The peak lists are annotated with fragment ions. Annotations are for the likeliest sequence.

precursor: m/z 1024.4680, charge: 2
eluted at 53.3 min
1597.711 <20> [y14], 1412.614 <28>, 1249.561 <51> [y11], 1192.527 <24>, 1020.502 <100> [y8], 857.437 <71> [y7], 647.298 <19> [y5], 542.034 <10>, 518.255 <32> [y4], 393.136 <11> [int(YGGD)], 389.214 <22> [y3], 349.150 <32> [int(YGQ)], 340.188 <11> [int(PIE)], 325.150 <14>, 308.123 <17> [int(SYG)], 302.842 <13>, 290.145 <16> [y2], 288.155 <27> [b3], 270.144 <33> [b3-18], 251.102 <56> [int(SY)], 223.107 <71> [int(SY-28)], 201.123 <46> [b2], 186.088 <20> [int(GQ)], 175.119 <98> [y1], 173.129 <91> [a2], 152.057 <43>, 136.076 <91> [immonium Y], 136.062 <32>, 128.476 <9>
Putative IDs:
  SISYGQYGGDYPIEEVDR 99%
Monoisotopic mass: 2046.9171 Da
Precursor error: +2.1 ppm
Cleavages seen: 11 of 17
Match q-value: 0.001
Taxon: Planoprotostelium fungivorum
Order taken from the database: S1-I2, G5-Y7, G8-D10, P12-I13

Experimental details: Proteins were subjected to digestion with trypsin. Acquired on Q Exactive HF.